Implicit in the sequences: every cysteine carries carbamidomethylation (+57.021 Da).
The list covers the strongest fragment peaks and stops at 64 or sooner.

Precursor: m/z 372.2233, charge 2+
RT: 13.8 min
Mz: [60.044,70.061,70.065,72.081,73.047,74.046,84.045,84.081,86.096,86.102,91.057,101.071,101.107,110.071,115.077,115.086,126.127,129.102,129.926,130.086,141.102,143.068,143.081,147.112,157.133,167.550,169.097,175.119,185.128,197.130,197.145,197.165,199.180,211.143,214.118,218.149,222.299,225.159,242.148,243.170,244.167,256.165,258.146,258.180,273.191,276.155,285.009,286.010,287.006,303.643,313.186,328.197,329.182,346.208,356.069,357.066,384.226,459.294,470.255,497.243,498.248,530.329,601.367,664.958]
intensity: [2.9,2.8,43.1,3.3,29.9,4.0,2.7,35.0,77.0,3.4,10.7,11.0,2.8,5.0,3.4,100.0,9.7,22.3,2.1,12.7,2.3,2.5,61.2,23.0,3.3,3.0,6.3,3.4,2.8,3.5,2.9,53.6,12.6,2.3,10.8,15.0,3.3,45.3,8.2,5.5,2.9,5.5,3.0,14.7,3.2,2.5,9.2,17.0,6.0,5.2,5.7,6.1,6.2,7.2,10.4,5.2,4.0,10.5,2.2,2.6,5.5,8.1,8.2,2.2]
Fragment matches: a2 = 115.086, Imm-L/I = 86.096, b2 = 143.081, Imm-K-NH3 = 84.081, y1 = 147.112, y1-H2O = 129.102, y2 = 218.149, y1-NH3 = 130.086, Imm-Q = 101.071, b3 = 214.118, y4 = 459.294, LQ internal = 242.148, y6 = 601.367, y5 = 530.329, y3 = 346.208, y3-NH3 = 329.182, y3-H2O = 328.197, ALQ internal = 313.186, AAL internal = 256.165, AALQ internal = 384.226, AL-CO internal = 157.133, AL internal = 185.128, Imm-K = 101.107, Imm-Q-NH3 = 84.045
Suggested sequence: AAAALQAK
Probability: 0.99
Alternatives: -
Modified residues: none
Molecular formula: C32H58N10O10
Intensity explained: 56%
Bond coverage: 6 of 7
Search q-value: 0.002
Taxon: Homo sapiens
Observed mass: 742.432 Da
Peptide ends: one end was not made by the enzyme
Order not shown by the fragments: none

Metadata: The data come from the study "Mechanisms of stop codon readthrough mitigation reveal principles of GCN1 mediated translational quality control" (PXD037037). Organisms in this study: Caenorhabditis elegans and Homo sapiens. Proteins were proteolysed with trypsin. For these measurements the instrument was Q Exactive HF and fragmentation was done by HCD.